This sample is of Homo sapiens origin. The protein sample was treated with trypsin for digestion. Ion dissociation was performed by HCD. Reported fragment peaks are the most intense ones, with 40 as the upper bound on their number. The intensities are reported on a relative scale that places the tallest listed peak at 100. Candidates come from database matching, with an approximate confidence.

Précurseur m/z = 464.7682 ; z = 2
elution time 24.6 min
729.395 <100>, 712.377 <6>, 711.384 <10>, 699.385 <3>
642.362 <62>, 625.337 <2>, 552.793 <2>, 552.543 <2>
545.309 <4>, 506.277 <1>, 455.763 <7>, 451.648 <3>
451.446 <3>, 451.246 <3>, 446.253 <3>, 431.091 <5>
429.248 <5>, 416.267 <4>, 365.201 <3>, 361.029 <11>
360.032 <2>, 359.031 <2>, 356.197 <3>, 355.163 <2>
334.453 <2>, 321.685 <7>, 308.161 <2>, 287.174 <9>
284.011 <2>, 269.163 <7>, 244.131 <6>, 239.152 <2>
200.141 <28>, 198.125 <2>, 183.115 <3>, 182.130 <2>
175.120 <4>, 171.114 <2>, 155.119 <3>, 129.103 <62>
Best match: AKSPEQLR (confidence 99%)
Monoisotopic mass: 927.5138 Da; Error: +8.7 ppm; Matched intensity: 67%; Precursor neutral mass: 927.522 Da; Residues whose order the peaks leave open: Q6-L7
Assigned peaks:
729.395 <100> y6, 712.377 <6> n/a, 711.384 <10> y6-H2O, 699.385 <3> n/a
642.362 <62> y5, 625.337 <2> y5-NH3, 552.793 <2> n/a, 552.543 <2> n/a
545.309 <4> y4, 506.277 <1> n/a, 455.763 <7> precursor-H2O++, 451.648 <3> n/a
451.446 <3> n/a, 451.246 <3> n/a, 446.253 <3> n/a, 431.091 <5> n/a
429.248 <5> y7++, 416.267 <4> y3, 365.201 <3> y6++, 361.029 <11> n/a
360.032 <2> n/a, 359.031 <2> n/a, 356.197 <3> y6-H2O++, 355.163 <2> internal-PEQ
334.453 <2> n/a, 321.685 <7> y5++, 308.161 <2> n/a, 287.174 <9> b3
284.011 <2> n/a, 269.163 <7> b3-H2O, 244.131 <6> n/a, 239.152 <2> n/a
200.141 <28> b2, 198.125 <2> n/a, 183.115 <3> b2-NH3, 182.130 <2> b2-H2O
175.120 <4> y1, 171.114 <2> n/a, 155.119 <3> n/a, 129.103 <62> n/a